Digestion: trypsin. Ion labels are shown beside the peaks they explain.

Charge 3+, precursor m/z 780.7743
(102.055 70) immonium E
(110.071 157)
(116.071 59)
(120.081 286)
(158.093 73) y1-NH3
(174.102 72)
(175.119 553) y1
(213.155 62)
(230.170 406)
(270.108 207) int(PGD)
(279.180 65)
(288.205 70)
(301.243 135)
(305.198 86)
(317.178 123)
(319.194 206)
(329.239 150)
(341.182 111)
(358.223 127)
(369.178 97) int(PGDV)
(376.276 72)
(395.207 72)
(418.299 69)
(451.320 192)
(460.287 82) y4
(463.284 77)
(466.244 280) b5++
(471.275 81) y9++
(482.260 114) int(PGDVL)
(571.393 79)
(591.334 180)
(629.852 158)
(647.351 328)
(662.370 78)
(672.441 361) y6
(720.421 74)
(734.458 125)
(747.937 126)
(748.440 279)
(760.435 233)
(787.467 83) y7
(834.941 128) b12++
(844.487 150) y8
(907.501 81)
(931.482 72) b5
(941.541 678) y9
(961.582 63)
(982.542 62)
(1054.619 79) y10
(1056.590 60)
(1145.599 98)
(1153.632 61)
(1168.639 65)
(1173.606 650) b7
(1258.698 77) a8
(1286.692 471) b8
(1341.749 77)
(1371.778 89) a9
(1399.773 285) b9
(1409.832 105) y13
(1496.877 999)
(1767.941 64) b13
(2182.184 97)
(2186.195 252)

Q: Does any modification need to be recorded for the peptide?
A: Yes. Reportable: a TMTpro tag on the N-terminus.

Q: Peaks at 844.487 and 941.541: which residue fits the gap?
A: The observed gap, 97.054, agrees with the residue mass of proline (P), 97.053.

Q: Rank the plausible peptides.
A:
- (tmtpro)-ERPEDLELLPGDVLVVSR (0.99)

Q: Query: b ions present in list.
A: b5, b7, b8, b9, b12 and b13.

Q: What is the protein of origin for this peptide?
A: Phosphatidylinositol 3-kinase regulatory subunit beta (PIK3R2, O00459), residues 18 to 35.

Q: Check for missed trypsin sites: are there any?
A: Count: 0.

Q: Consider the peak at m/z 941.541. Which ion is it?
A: Assignment for m/z 941.541: y9, i.e. the last 9 residues (PGDVLVVSR), charge 1+.